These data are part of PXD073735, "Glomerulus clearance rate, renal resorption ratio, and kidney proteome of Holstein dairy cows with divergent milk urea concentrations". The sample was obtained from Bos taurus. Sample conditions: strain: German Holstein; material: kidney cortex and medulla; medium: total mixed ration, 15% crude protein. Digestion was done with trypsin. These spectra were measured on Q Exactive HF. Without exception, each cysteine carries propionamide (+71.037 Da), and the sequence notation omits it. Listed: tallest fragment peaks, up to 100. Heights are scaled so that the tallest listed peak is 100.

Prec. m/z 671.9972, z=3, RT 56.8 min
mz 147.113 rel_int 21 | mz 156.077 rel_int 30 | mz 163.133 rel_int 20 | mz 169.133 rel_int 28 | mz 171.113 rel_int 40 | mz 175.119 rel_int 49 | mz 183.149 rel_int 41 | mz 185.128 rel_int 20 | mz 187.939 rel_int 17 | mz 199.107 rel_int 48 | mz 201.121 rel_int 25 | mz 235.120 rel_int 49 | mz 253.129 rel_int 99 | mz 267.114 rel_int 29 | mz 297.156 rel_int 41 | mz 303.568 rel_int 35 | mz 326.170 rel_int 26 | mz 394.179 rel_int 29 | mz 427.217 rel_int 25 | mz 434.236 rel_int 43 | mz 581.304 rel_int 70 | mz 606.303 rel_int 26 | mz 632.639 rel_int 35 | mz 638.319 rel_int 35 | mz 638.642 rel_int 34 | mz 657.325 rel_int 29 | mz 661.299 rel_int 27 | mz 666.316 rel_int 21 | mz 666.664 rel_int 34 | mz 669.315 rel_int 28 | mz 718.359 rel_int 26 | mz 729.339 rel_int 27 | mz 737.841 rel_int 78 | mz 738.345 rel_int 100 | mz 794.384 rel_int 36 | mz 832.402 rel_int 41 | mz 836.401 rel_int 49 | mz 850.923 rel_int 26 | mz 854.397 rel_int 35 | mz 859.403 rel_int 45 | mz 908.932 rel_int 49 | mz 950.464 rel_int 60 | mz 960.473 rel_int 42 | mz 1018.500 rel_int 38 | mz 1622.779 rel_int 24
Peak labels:
ion	m/z
y1	175.119
y4	434.236
y5	581.304
y6	718.359
y7	832.402
y8	960.473
y11^2	669.315
y12^2	737.841
y13^2	794.384
b2	199.107
b4	427.217
y12-NH3^2	729.339
a2	171.113
p-NH3^3	666.316
internal PVE	326.170
y12^2 isotope	738.345
Best hit: TPVELHDYVQNHFTSAR [firm]
Modifications: none
Elemental formula: C89H132N26O28
Error: -0.3 ppm
Intensity explained: 40%
Cleavages seen: 10 of 16
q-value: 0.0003
Order not shown by the fragments: T1-P2, V3-E4, D7-V9, T14-A16